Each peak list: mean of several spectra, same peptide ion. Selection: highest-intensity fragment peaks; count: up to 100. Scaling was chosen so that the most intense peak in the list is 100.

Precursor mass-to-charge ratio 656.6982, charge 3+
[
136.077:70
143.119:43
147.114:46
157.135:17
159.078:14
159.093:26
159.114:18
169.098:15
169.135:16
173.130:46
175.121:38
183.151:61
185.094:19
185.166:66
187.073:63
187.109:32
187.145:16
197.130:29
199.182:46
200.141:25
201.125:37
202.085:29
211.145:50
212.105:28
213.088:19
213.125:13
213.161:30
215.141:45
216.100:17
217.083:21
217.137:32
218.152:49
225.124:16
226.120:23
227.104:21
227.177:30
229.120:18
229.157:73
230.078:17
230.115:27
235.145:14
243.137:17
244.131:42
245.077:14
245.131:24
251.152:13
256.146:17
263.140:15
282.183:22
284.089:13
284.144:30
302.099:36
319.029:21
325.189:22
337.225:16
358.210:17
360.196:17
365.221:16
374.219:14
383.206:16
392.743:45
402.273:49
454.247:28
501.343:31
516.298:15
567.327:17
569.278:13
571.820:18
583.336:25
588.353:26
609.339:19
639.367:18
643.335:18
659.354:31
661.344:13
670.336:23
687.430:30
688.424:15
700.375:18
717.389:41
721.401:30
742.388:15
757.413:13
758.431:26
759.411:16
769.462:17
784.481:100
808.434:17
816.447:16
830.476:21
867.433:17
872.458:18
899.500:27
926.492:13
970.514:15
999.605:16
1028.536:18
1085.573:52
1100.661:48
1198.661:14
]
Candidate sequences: {"VSLGLK(co2)QLGEDPWVAIAK": 0.99}
Modifications: carboxylation on K6
Explained intensity: 29%
From protein: Small ribosomal subunit protein bS1 (rpsA, P0AG67)
Peak assignments:
* 147.11 = y1
* 159.09 = W immonium
* 159.11 = a2
* 169.10 = b2-H2O
* 187.11 = b2
* 200.14 = y2-H2O
* 201.13 = y2-NH3
* 218.15 = y2
* 282.18 = b3-H2O
* 284.09 = GED-H2O internal
* 302.10 = GED internal
* 383.21 = PWV internal
* 392.74 = y7²⁺
* 402.27 = y4
* 454.25 = PWVA internal
* 501.34 = y5
* 567.33 = PWVAI internal
* 687.43 = y6
* 688.42 = y6 M+1
* 784.48 = y7
* 899.50 = y8
* 926.49 = y17-NH3²⁺
* 1028.54 = y9
* 1085.57 = y10
* 1198.66 = y11

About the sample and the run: The sample material stems from Escherichia coli. The data were collected using HCD fragmentation.